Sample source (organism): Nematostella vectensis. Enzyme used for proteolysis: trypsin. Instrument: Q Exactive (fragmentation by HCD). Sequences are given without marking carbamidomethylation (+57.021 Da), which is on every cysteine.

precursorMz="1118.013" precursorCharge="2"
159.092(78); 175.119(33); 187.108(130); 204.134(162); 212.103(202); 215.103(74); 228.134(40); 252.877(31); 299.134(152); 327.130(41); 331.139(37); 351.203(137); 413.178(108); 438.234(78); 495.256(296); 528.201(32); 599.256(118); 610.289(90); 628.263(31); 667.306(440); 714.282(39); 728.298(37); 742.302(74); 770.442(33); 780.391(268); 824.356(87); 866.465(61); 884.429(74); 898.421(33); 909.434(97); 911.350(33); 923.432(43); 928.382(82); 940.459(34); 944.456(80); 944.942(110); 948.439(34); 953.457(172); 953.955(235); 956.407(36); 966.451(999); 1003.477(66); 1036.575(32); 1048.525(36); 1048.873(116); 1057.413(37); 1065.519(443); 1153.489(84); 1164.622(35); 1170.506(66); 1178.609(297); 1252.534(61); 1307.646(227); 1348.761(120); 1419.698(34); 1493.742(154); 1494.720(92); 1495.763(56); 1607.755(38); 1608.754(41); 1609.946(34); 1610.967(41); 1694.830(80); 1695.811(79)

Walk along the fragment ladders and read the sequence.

Precursor neutral mass is 2234.011 Da (m/z 1118.013, charge state 2+).

y fragments, read from the C-terminus, starting with one water and one proton (19.018):
y2 204.134: +185.116 = a gap consistent with G + K
y3 351.203: +147.069 = F
y4 438.234: +87.031 = S
y5 495.256: +57.022 = G
y6 610.289: +115.033 = D
y7 667.306: +57.017 = G
y8 780.391: +113.085 = L/I
y9 909.434: +129.043 = E
y10 966.451: +57.017 = G
y11 1065.519: +99.068 = V
y12 1178.609: +113.090 = L/I
y13 1307.646: +129.037 = E
y14 1493.742: +186.096 = W
y16 1694.830: +201.088 = a gap consistent with N + S
Delta mass, final y ion to intact peptide (MH+): 540.19 = a gap, left open

b-ion ladder, read starting at the N-terminus, from a single proton (1.007):
b2 215.103: +214.096 = a gap consistent with D + V
b 628.263: +413.160 = a gap, left open
b 742.302: +114.039 = N
b 928.382: +186.080 = W
b 1057.413: +129.031 = E
b 1170.506: +113.093 = L/I

From b 215.103, y 1694.830 and the neutral mass: 326.09 = a gap, left open
From b 628.263, y 1694.830 and the neutral mass: 87.07 = S

So far the sequence reads <214.096><326.09>SNWELVGELGDGSF<185.116>, with masses in place of the unread parts. Read L as L or I.

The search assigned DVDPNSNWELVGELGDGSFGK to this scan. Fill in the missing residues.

214.096: DV, 214.095 by calculation
326.09: DPN, 326.123 by calculation
185.116: GK, 185.116 by calculation
Whole peptide: calculated 2234.013 Da, measured 2234.011.

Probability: 99%
Explained peaks:
* 159.092 = imm(W)
* 187.108 = a2+
* 204.134 = y2+
* 212.103 = internal PN
* 215.103 = b2+
* 299.134 = internal PNS
* 327.130 = internal DPN
* 351.203 = y3+
* 413.178 = internal PNSN
* 438.234 = y4+
* 495.256 = y5+
* 599.256 = internal PNSNW
* 610.289 = y6+
* 628.263 = b6+
* 667.306 = y7+
* 728.298 = internal PNSNWE
* 742.302 = b7+
* 780.391 = y8+
* 909.434 = y9+
* 911.350 = b8-NH3+
* 928.382 = b8+
* 944.456 = y18-H2O++
* 944.942 = y18-NH3++
* 948.439 = y10-H2O+
* 953.457 = y18++
* 953.955 = y18++ isotope
* 966.451 = y10+
* 1057.413 = b9+
* 1065.519 = y11+
* 1153.489 = b10-NH3+
* 1170.506 = b10+
* 1178.609 = y12+
* 1252.534 = b11-NH3+
* 1307.646 = y13+
* 1493.742 = y14+
* 1607.755 = y15+
* 1608.754 = y15+ isotope
* 1694.830 = y16+